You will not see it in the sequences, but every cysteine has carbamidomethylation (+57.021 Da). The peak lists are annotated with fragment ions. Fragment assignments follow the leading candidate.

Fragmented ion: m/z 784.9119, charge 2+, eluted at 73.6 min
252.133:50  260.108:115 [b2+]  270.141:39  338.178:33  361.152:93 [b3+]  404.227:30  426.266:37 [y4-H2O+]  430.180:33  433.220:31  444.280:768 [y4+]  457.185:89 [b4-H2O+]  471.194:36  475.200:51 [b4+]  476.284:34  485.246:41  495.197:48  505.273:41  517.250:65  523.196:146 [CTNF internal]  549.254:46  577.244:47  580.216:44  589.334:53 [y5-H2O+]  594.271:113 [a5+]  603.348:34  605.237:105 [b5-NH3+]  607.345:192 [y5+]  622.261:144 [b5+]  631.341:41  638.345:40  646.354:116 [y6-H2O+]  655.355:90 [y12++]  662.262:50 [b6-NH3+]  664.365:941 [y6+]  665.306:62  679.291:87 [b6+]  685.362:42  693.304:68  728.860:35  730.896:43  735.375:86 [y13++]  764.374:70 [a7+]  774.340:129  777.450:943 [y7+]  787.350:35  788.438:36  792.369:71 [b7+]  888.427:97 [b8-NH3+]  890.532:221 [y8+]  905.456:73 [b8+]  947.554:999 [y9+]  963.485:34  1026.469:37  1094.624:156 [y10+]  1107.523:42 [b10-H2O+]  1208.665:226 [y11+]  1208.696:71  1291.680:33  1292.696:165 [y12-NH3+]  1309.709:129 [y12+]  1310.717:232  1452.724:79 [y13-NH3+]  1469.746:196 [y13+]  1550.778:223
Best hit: VCTNFGIIGYPSLK, 99%
Elemental formula: C72H113N17O20S
Mass error: +1.5 ppm

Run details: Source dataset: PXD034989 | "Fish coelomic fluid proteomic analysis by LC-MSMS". Digested with trypsin. Instrument of acquisition: timsTOF Pro.